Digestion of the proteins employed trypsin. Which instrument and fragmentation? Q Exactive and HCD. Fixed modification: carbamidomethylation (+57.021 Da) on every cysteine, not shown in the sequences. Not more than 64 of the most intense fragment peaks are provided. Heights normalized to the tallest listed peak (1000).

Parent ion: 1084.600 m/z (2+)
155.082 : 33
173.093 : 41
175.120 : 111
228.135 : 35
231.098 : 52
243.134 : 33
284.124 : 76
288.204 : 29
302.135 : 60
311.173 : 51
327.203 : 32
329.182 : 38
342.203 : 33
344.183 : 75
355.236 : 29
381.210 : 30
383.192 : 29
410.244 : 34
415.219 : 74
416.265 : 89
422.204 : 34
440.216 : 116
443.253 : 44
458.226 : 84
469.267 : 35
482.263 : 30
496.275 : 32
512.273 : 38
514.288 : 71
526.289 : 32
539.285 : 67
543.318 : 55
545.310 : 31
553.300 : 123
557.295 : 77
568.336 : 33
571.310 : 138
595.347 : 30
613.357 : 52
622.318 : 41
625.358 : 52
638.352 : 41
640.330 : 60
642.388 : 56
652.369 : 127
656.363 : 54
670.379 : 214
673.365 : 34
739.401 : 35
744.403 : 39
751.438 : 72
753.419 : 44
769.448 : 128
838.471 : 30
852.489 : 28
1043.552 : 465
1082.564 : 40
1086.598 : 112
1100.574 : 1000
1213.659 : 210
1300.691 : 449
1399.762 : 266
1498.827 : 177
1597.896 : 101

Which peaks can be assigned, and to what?
y1 at 175.120, y2 at 288.204, y3 at 416.265, y4 at 545.310, y5 at 673.365, y6 at 744.403, y9 at 1043.552, y10 at 1100.574, y11 at 1213.659, y12 at 1300.691, y13 at 1399.762, y14 at 1498.827, y15 at 1597.896, b3 at 228.135, b4 at 329.182, b5 at 458.226, b6 at 571.310, b7 at 670.379, b8 at 769.448, y10-H2O at 1082.564, b4-H2O at 311.173, b5-H2O at 440.216, b6-H2O at 553.300, b7-H2O at 652.369, b8-H2O at 751.438, a6 at 543.318, a7 at 642.388, internal GP at 155.082, internal AT at 173.093, internal TE at 231.098, internal EI at 243.134, internal ATE-H2O at 284.124, internal ATE at 302.135, internal EIV at 342.203, internal TEI at 344.183, internal ATEI at 415.219, internal TEIV at 443.253

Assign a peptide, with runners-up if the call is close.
{"GVATEIVVVSIGPTTAQEQLR": "confident"}